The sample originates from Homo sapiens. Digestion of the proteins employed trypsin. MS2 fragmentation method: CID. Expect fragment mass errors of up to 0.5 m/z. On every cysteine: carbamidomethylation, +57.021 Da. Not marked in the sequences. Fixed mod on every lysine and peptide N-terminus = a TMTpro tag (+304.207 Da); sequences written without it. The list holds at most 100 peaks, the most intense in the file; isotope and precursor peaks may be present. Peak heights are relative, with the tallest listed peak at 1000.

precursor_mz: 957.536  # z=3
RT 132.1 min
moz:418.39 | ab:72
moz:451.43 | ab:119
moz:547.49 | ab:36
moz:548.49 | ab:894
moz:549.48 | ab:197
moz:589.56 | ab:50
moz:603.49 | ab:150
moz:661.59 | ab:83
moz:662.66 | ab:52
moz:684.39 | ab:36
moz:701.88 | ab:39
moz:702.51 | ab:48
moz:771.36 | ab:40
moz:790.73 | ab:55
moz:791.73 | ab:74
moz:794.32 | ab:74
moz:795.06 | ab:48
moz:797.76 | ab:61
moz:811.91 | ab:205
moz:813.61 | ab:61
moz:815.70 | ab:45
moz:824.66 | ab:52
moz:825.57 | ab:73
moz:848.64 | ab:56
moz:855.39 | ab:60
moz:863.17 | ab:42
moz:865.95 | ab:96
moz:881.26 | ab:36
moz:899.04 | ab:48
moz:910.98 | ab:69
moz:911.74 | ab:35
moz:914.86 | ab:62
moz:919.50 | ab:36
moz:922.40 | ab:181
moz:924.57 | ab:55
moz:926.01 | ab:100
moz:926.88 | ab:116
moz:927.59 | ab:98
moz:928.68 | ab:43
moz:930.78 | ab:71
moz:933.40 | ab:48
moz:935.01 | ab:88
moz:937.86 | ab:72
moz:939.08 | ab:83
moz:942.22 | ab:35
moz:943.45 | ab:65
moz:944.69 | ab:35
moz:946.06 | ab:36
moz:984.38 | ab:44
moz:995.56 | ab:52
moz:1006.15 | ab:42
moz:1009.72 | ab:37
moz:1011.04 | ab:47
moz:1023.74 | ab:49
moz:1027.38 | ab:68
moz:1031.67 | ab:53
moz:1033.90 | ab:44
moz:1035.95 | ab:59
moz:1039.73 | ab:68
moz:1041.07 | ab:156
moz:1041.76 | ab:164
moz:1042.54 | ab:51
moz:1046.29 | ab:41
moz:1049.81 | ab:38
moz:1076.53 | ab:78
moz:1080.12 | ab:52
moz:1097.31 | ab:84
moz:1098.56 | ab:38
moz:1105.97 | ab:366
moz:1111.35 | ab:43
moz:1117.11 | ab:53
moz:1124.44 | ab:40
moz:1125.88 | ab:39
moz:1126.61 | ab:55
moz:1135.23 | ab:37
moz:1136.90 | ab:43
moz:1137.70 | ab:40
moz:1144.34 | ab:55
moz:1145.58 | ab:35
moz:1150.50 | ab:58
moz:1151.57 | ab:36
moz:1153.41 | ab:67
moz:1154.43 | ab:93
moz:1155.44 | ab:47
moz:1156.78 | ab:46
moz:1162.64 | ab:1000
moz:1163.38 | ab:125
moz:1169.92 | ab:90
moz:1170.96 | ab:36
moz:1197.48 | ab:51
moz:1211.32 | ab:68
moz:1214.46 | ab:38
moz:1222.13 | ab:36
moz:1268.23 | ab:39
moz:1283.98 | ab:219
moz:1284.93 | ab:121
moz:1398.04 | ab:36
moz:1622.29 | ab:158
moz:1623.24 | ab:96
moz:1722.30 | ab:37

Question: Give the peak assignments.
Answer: 418.39 is b1; 451.43 is y1; 548.49 is y2; 549.48 is y2 M+1; 603.49 is b3; 661.59 is y3; 790.73 is y4; 811.91 is b12^2; 813.61 is b5; 926.88 is b6; 939.08 is b15-H2O^2; 1023.74 is b7-NH3; 1033.90 is y6; 1041.07 is b16^2 or b7; 1105.97 is b17^2; 1169.92 is b8; 1170.96 is b8 M+1; 1283.98 is b9; 1284.93 is b9 M+1; 1622.29 is b12; 1623.24 is b12 M+1

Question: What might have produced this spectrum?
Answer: LGQPLLNENPQLSEGWEIPK
Estimated probability: 0.99
Lower-ranked matches: none

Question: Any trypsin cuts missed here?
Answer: No missed cleavages.

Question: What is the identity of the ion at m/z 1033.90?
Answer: m/z 1033.90 is labelled y6, which refers to the last 6 residues (GWEIPK), charge 1+.

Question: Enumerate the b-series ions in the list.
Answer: b1, b3, b5, b6, b8, b9, b12 and b17.

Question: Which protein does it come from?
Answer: Zinc finger CCHC domain-containing protein 8 (ZCCHC8, Q6NZY4), residues 183 to 202.